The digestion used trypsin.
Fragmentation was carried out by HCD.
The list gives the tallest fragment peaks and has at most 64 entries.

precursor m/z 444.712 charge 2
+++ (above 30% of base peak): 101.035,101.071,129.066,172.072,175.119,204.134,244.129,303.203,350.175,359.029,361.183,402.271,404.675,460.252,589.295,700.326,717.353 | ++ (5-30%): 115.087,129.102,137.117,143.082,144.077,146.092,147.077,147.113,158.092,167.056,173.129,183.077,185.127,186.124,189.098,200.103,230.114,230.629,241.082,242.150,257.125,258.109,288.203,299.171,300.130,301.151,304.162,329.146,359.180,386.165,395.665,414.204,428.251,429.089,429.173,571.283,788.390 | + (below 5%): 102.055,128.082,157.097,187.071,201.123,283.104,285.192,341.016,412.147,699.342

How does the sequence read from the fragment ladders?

The precursor at m/z 444.712, charge 2+, has a neutral mass of 887.409 Da.

Reading the y ions from the C-terminus, with water plus a proton (19.018) as the start:
y1 175.119: +156.101 = R
y2 304.162: +129.043 = E
y3 361.183: +57.021 = G
y4 460.252: +99.069 = V
y5 589.295: +129.043 = E
y6 717.353: +128.058 = Q
y7 788.390: +71.037 = A
From the last y ion to the whole peptide (MH+): 100.03 = G with the terminal +43.01

b ladder (N-terminus first), start = proton (1.007):
b1 101.035: +100.028 = G with the terminal +43.01
b2 172.072: +71.037 = A
b3 300.130: +128.058 = Q
b4 429.173: +129.043 = E

matched_peptide = [Carbamyl]-GAQEVGER; calculated_mass = 887.410 Da.

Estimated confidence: very high
Explained peaks: 175.12: y1 +R; 304.16: y2 +E; 361.18: y3 +G; 460.25: y4 +V; 230.63: y4(2+); 589.30: y5 +E; 717.35: y6 +Q; 359.18: y6(2+); 788.39: y7 +A; 101.04: b1 +[Carbamyl]-G; 172.07: b2 +A; 300.13: b3 +Q; 429.17: b4 +E; 158.09: y1-NH3; 571.28: y5-H2O; 699.34: y6-H2O; 700.33: y6-NH3; 350.18: y6-H2O(2+); 283.10: b3-NH3; 412.15: b4-NH3; 144.08: a2; 129.10: internal VG-CO; 157.10: internal VG; 187.07: internal GE; 200.10: internal AQ; 230.11: internal QE-CO; 258.11: internal QE; 329.15: internal AQE; 101.07: immonium Q; 102.06: immonium E